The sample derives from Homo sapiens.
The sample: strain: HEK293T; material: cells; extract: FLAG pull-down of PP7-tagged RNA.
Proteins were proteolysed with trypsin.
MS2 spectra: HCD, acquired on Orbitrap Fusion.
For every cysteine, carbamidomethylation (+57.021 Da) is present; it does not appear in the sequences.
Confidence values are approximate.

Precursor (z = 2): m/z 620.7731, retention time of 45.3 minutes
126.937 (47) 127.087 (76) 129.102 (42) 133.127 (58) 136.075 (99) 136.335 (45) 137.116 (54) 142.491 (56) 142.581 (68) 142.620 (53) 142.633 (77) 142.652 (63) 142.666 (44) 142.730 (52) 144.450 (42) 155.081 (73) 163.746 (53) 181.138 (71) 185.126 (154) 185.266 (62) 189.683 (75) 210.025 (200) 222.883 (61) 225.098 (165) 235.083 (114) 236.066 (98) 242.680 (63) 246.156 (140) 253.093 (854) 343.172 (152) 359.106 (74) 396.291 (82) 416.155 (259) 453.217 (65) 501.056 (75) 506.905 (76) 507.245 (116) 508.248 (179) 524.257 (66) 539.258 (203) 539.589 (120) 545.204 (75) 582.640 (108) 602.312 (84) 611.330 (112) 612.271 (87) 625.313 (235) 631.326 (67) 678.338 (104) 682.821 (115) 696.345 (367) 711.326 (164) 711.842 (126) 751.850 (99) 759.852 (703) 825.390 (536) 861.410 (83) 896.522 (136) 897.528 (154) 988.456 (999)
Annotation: y1+ +R(+10.01) = 185.13, y4+ +AMH = 524.26, y5+ +T = 625.31, y6+ +A = 696.35, y7+ +E = 825.39, y8+ +Y = 988.46, b2+ +DH = 253.09, b3+ +Y = 416.16, b4+ +E = 545.20, y4-NH3+ = 507.25, y6-H2O+ = 678.34, b2-H2O+ = 235.08, a2+ = 225.10, parent-NH3++ = 612.27, immonium Y = 136.08
Candidate peptides:
1. DHYEATAMHR(+10.01) (99%)
Modified residues: a heavy SILAC label on R10 | Theoretical neutral mass: 1239.5330 Da | Error: -1.1 ppm | Explained intensity: 48% | Bond coverage: 6 of 9 | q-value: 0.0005 | Precursor neutral mass: 1239.532 Da